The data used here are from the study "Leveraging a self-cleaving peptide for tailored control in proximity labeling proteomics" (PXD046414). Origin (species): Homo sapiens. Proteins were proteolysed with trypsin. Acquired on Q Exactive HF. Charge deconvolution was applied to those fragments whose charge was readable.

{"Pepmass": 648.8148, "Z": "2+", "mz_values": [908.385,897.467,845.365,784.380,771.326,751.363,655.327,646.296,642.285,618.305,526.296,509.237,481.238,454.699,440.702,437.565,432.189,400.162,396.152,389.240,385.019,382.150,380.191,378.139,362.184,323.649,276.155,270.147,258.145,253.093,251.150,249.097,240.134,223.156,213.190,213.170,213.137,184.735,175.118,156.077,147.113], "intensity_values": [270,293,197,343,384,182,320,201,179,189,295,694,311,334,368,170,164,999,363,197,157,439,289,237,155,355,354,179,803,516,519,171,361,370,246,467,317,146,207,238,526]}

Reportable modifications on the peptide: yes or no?
No, there is none to report.

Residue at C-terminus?
Lysine [K].

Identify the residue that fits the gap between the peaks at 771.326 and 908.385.
The gap comes to 137.059. The residue that fits is histidine (H), residue mass 137.059.

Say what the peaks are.
* 147.11 = y1
* 276.16 = y2
* 389.24 = y3
* 526.30 = y4
* 784.38 = y6
* 897.47 = y7
* 400.16 = b3
* 642.29 = b5
* 771.33 = b6
* 908.39 = b7
* 454.70 = b7²⁺
* 258.15 = y2-H2O
* 382.15 = b3-H2O
* 223.16 = internal HL-CO
* 251.15 = internal HL
* 253.09 = internal DH
* 362.18 = internal HLE-H2O
* 378.14 = internal EEH-H2O
* 380.19 = internal HLE
* 396.15 = internal EEH
* 509.24 = internal HLEE

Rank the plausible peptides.
FDHLEEHLEK
Confidence: 99%

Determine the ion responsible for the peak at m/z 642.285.
The signal at m/z 642.285 is annotated b5: the first 5 residues (FDHLE), charge 1+.

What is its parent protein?
Mediator of RNA polymerase II transcription subunit 10 (MED10, Q9BTT4), residues 5 to 14.

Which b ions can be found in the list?
b3, b5, b6 and b7.

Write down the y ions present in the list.
y1, y2, y3, y4, y6 and y7.